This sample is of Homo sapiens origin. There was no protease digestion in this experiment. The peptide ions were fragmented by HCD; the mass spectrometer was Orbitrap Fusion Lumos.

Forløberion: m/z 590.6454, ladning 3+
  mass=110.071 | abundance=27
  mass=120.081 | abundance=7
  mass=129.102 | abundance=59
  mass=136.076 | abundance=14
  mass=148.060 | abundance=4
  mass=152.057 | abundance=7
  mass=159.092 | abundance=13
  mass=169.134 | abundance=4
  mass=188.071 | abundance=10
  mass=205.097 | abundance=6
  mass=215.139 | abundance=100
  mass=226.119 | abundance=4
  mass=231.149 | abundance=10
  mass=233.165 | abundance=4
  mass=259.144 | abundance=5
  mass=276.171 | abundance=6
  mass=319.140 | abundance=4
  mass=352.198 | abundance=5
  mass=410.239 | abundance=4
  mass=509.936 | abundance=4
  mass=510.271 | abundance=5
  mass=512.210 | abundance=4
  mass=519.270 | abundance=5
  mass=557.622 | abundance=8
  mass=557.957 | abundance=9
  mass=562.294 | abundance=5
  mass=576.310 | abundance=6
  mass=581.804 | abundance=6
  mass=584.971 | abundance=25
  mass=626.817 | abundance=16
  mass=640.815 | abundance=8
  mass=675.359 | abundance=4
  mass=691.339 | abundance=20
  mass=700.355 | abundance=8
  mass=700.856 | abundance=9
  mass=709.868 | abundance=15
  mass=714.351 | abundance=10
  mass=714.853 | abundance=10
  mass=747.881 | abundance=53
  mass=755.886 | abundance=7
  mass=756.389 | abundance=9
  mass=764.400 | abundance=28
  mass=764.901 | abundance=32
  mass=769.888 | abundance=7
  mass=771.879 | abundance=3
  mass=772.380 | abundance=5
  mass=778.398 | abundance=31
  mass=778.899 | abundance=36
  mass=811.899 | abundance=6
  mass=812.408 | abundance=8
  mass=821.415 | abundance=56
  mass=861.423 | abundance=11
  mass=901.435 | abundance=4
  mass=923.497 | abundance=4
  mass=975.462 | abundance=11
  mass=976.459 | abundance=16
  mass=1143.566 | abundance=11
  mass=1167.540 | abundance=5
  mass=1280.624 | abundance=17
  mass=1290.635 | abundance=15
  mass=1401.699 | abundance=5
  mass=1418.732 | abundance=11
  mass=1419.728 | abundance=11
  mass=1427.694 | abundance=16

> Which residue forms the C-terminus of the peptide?
Valine, written V.

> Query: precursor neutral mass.
1768.914 Da = 3 × (m/z − 1.00728).

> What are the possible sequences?
1. KFLEEATRVSQEHPV [99%]

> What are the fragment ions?
Imm-H = 110.071, Imm-F = 120.081, y2 = 215.139, b2-NH3 = 259.144, b2 = 276.171, y3 = 352.198, y10^2 = 562.294, precursor-NH3^3 = 584.971, y11^2 = 626.817, y12^2 = 691.339, b12-H2O^2 = 700.856, b12^2 = 709.868, y13^2 = 747.881, b13-NH3^2 = 769.888, b13^2 = 778.398, b13^2 isotope = 778.899, y14-H2O^2 = 812.408, y14^2 = 821.415, b12-NH3 = 1401.699, b12 = 1418.732, b12 isotope = 1419.728

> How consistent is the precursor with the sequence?
Against the calculated m/z of 590.6442, the error is +2.0 ppm.

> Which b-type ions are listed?
b2, b12 and b13.